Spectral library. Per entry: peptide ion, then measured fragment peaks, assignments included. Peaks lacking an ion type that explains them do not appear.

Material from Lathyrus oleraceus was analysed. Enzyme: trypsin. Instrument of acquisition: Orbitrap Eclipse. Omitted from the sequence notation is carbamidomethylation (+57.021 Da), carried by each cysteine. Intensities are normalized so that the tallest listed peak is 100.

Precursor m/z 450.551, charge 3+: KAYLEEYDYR
102.0547 15 imm. E
136.0754 53 imm. Y
158.0922 3 y1-NH3
175.1189 14 y1
182.1287 2 b2-H2O
200.1393 4 b2
207.1128 3 internal-AY-CO
235.1080 2 internal-AY
241.0822 5 internal-EE-H2O
243.1342 2 internal-LE
249.1599 5 internal-YL-CO
251.1027 6 internal-YD-CO
259.0924 2 internal-EE
277.1552 3 internal-YL
279.0980 4 internal-YD
308.6407 4 y4 2+
321.1561 7 y2-NH3
335.2076 2 a3
338.1826 100 y2
345.1924 7 b3-H2O
346.1767 3 b3-NH3
348.1921 2 internal-AYL
363.2031 17 b3
406.1980 3 internal-YLE
435.1994 2 y3-H2O
436.1833 2 y3-NH3
448.2927 8 a4
453.2097 41 y3
458.2767 3 b4-H2O
459.2607 2 b4-NH3
476.2874 28 b4
535.2407 2 internal-YLEE
577.3357 4 a5
587.3190 3 b5-H2O
605.3301 16 b5
616.2733 32 y4
706.3784 2 a6
716.3611 4 b6-H2O
727.3043 10 y5-H2O
734.3714 11 b6
745.3153 21 y5
856.3466 3 y6-H2O
874.3585 2 y6
Match confidence: very high

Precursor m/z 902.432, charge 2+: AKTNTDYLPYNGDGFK
120.0803 4 imm. F
129.1014 47 y1-H2O
130.0854 5 y1-NH3
136.0752 3 imm. Y
147.1123 7 y1
183.1125 4 b2-NH3
200.1388 24 b2
216.0973 7 internal-TN
283.1765 3 b3-H2O
294.1805 4 y2
301.1871 6 b3
351.2024 18 y3
380.1442 3 internal-TDY
398.2052 3 b4-NH3
415.2312 3 b4
498.2662 4 b5-H2O
516.2813 3 b5
523.2512 12 y5
547.2142 11 internal-PYNGD
613.2935 3 b6-H2O
631.3044 7 b6
637.2927 13 y6
794.3690 5 b7
800.3609 5 y7
889.4431 5 b8-H2O
893.9261 20 p-NH3 2+
897.4094 100 y8
907.4520 12 b8
908.4546 14 b8 13C
992.4843 3 y9-H2O
1010.4931 18 y9
1173.5549 8 y10
1288.5875 8 y11
1389.6323 5 y12
1587.7070 3 y14-NH3
Match confidence: very high

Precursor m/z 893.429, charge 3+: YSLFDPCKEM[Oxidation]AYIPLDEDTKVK
120.0806 3 imm. F
129.1018 6 y1-H2O
136.0753 20 imm. Y
183.1490 7 internal-IP-CO
211.1443 3 internal-IP
223.1079 5 a2
233.0922 4 b2-H2O
251.1029 7 b2
258.0903 3 internal-PC
346.1767 16 b3-H2O
376.1870 5 internal-LFD
386.1864 5 internal-PCK
463.2197 3 internal-SLFD
475.3253 6 y4
522.7840 23 y9 2+
570.2432 6 internal-PLDED
626.2823 8 b5
644.2745 7 b10 2+
662.2652 3 internal-PCKEM[Oxidation]
671.2899 5 internal-PLDEDT
679.7928 8 b11 2+
719.3959 5 y6
733.3028 9 internal-PCKEM[Oxidation]A
761.3263 4 b12 2+
834.4223 15 y7
898.4538 14 y15 2+
947.5020 7 y8
995.0079 3 y17-CH4SO 2+
1026.5438 5 y9-H2O
1027.0055 12 y17 2+
1044.5594 100 y9
1084.5198 3 y18 2+
1140.5035 3 b9
1157.6426 11 y10
1358.5828 8 b11
1391.7356 2 y12
1521.6406 5 b12
1634.7256 3 b13
Match confidence: very high

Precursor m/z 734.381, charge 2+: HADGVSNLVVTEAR
110.0710 80 imm. H
158.0922 2 y1-NH3
175.1190 14 y1
181.1085 43 a2
209.1034 100 b2
229.1302 3 y2-NH3
246.1565 26 y2
297.1566 3 internal-SNL-H2O
306.1205 24 b3-H2O
315.1668 4 internal-SNL
324.1308 19 b3
375.1996 4 y3
381.1528 11 b4
414.2374 3 internal-VSNL
452.2264 21 a5
459.2213 4 y4-NH3
462.2109 3 b5-H2O
476.2478 13 y4
480.2213 26 b5
549.2452 3 b6-H2O
558.2892 2 y5-NH3
567.2538 4 b6
575.3167 20 y5
663.2845 2 b7-H2O
674.3847 20 y6
681.2969 6 b7
725.3774 33 p-H2O 2+
725.8657 5 p-NH3 2+
766.3849 4 a8
777.3534 2 b8-NH3
787.4689 13 y7
794.3806 11 b8
893.4488 11 b9
901.5110 17 y8
988.5426 78 y9
992.5123 7 b10
1087.6105 11 y10
1144.6333 68 y11
1222.6040 4 b12
1241.6470 3 y12-H2O
1242.6277 6 y12-NH3
1259.6591 100 y12
1330.6968 50 y13
Match confidence: very high

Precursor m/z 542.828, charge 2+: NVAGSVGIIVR
86.0962 8 imm. L/I
175.1189 7 y1
186.1238 71 a2
214.1187 19 b2
268.1299 2 b3-NH3
285.1563 8 b3
387.2721 3 y3
557.3780 16 y5
656.4462 7 y6
743.4786 8 y7
800.4990 43 y8
853.5258 3 y9-H2O
871.5358 100 y9
Match confidence: very high